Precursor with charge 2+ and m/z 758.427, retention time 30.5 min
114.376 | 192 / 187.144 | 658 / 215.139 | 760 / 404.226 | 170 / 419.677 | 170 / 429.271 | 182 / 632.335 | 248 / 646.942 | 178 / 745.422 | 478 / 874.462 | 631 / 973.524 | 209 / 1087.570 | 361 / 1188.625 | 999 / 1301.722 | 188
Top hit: TLITNVEIIDATGR
How sure: high
PTMs: none; Calculated monoisotopic mass: 1514.8304 Da; Cleavages seen: 8 of 13; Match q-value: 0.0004; Species: Eubacterium maltosivorans; Observed mass: 1514.839 Da; Order taken from the database: T1-L2, I9-D10, A11-R14
What each peak is: 404.226 y4, 632.335 y6, 745.422 y7, 874.462 y8, 973.524 y9, 1087.570 y10, 1188.625 y11, 1301.722 y12, 215.139 b2, 429.271 b4, 187.144 a2

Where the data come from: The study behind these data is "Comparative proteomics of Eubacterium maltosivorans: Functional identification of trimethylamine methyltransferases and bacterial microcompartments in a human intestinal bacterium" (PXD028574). The biological material was derived from Eubacterium maltosivorans. Recorded for this sample: material: cells; medium: basal medium with 2.5 g/L peptone and 2.5 g/L yeast extract; treatment: betaine; dose: 20 mM; time: late exponential phase. The digest was prepared with trypsin. Fragment spectra were generated by HCD and measured on Orbitrap Exploris 480.